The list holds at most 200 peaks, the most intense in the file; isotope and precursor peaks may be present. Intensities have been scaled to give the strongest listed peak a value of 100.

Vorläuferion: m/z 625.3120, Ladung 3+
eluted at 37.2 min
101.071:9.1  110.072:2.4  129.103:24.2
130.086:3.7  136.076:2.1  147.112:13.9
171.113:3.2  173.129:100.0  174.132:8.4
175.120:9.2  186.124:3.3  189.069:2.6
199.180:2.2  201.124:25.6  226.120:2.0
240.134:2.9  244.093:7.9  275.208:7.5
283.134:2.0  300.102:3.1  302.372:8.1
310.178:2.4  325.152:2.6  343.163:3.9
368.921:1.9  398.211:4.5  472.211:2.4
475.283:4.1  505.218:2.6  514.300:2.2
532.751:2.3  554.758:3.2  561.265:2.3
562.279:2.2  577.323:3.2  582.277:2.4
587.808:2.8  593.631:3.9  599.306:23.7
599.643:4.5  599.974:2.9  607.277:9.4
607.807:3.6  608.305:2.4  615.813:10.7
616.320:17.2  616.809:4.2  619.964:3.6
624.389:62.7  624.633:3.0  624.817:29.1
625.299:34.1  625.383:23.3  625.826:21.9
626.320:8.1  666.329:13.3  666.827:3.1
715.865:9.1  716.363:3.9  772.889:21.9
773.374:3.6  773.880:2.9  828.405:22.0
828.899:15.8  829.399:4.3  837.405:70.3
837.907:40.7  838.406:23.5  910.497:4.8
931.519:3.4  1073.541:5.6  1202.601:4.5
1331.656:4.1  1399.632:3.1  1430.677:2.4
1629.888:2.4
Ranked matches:
1. TVENVEEYSYKQEKK (99%)
Modified residues: none | Precursor error: +1.9 ppm | Intensity explained: 55% | Cleavages seen: 8 of 14 | From protein: Mitogen-activated protein kinase kinase kinase 4 (MAP3K4, Q9Y6R4) | Location: 131-145 | Precursor neutral mass: 1872.914 Da
Peak labels:
m/z 101.071: Q immonium
m/z 129.103: y1-H2O
m/z 130.086: y1-NH3
m/z 136.076: Y immonium
m/z 147.112: y1
m/z 173.129: a2
m/z 174.132: a2 M+1
m/z 201.124: b2
m/z 244.093: internal EN
m/z 275.208: y2
m/z 325.152: internal VEN-H2O
m/z 343.163: internal VEN
m/z 514.300: y4-H2O
m/z 666.329: y10++
m/z 666.827: y10++ M+1
m/z 715.865: y11++
m/z 716.363: y11++ M+1
m/z 772.889: y12++
m/z 828.405: y13-H2O++
m/z 828.899: y13-H2O++ M+1
m/z 829.399: y13-H2O++ M+2
m/z 837.405: y13++
m/z 837.907: y13++ M+1
m/z 838.406: y13++ M+2
m/z 910.497: y7
m/z 1202.601: y9
m/z 1331.656: y10

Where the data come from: Sample organism: Homo sapiens. Experimental condition: material: cultured breast cancer cells. Cleavage enzyme: trypsin. Spectra were acquired by HCD fragmentation.